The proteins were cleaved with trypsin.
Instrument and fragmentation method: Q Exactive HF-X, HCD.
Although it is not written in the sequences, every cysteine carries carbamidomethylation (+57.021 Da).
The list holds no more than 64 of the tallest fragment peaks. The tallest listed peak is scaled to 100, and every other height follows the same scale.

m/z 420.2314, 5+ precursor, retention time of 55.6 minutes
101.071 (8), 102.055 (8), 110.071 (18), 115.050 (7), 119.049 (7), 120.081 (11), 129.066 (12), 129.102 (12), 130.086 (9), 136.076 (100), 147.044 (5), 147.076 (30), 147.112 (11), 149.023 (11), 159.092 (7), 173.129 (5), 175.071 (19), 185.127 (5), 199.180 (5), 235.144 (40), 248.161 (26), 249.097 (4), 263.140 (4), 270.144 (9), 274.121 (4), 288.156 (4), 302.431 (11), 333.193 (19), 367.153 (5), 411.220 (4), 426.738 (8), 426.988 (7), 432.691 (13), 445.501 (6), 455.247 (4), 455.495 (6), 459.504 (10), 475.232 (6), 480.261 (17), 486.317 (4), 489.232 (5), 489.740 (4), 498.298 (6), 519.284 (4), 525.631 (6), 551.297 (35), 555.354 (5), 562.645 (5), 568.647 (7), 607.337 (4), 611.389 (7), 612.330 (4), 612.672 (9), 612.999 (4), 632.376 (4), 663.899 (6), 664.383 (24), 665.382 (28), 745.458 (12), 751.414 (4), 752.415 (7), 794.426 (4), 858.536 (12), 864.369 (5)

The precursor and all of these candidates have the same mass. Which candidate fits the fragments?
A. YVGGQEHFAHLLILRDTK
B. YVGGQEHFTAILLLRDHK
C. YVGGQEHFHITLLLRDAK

A: YVGGQEHFAHLLILRDTK. b and y ions matched to peaks: 10 for A, 4 for B and 4 for C.

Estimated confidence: 99%
Interpreted peaks: 147.112 is y1 +K, 248.161 is y2 +T, 519.284 is y4 +RD, 632.376 is y5 +L, 745.458 is y6 +I, 858.536 is y7 +L, 486.317 is y8^2+ +L, 663.899 is y11^2+ +FAH, 612.330 is y16^3+, 263.140 is b2 +YV, 129.102 is y1-18, 130.086 is y1-17, 235.144 is a2, 101.071 is immonium Q, 102.055 is immonium E, 110.071 is immonium H, 120.081 is immonium F, 136.076 is immonium Y